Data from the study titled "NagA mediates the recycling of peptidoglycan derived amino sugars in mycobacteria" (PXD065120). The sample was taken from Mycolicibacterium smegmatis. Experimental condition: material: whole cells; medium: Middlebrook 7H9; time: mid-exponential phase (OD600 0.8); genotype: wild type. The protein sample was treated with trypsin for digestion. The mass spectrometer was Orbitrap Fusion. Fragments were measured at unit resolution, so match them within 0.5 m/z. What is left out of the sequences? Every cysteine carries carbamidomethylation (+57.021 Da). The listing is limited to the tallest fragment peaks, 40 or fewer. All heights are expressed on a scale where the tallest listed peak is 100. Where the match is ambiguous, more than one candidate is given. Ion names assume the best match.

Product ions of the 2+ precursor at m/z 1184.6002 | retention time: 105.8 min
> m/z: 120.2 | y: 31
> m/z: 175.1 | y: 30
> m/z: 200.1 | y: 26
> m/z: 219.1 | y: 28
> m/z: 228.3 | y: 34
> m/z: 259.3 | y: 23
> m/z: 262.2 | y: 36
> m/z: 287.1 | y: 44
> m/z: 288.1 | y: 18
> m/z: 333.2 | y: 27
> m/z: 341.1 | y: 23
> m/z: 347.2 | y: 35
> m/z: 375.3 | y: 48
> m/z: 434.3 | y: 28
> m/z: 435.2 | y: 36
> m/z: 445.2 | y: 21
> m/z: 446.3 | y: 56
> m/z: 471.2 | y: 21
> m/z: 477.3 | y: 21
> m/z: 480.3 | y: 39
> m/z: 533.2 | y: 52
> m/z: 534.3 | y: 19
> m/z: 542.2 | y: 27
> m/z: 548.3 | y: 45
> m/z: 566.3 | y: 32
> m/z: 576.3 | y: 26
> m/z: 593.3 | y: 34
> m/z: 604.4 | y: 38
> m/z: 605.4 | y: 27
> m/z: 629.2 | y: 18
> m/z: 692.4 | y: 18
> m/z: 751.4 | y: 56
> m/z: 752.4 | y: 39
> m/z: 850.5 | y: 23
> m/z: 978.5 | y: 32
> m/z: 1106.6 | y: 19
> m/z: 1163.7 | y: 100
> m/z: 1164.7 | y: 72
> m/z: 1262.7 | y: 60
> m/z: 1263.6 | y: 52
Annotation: 175.1 y1 +R; 347.2 y3 +AT; 533.2 y5 +GE; 604.4 y6 +A; 751.4 y7 +F; 850.5 y8 +V; 978.5 y9 +Q; 1163.7 y11 +GQ; 1262.7 y12 +V; 219.1 b2 +FA; 480.3 b4 +FN; 593.3 b5 +L; 576.3 b5-NH3; 1106.6 y10 or b10; 534.3 y5 isotope; 1164.7 y11 isotope; 1263.6 y12 isotope
Peptide call: FAFNLIDDGLVGQQVFAGEATR, confident
Mods: none
Molecular formula: C107H162N28O33
Explained intensity: 51%
Bonds covered: 12 of 21
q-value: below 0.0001
From protein: 1,4-dihydroxy-2-naphthoyl-CoA synthase (menB, A0QRD3)
Location: 258-279